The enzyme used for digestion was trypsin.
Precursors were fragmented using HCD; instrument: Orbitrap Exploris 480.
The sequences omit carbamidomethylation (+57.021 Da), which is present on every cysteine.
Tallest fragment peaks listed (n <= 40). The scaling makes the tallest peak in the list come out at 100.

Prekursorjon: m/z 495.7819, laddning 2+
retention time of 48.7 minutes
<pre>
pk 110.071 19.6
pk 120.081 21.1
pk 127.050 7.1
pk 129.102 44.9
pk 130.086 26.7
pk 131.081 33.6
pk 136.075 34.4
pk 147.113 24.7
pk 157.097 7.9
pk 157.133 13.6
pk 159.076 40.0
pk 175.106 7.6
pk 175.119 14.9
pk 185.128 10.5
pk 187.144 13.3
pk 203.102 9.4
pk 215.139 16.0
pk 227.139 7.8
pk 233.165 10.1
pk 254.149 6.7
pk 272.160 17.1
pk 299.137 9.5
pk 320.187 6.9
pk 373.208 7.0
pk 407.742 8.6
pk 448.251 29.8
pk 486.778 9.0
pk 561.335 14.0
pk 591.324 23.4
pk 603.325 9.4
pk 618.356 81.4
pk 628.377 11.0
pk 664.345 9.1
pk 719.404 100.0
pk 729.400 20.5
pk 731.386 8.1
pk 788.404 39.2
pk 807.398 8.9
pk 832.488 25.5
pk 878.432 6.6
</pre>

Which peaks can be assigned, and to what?
  131.081 a2
  157.133 internal-AL-CO
  159.076 b2
  175.119 y1
  185.128 internal-AL
  187.144 internal-LT-CO
  215.139 internal-LT
  254.149 b3-H2O
  272.160 b3
  373.208 b4
  407.742 y8-H2O++
  448.251 y4
  486.778 precursor-H2O++
  561.335 y5
  618.356 y6
  719.404 y7
  832.488 y8

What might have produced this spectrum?
- SALTGITATR	firm

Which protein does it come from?
Viral histone-like protein (DWZ95_00465, A0A415NFL4, Bacteroides intestinalis), residues 117 to 126 (shared; other genes: 1).

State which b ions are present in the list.
b2, b3 and b4.

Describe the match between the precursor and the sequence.
The expected m/z is 495.7826, making the error -1.3 ppm.

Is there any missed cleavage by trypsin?
No site was missed.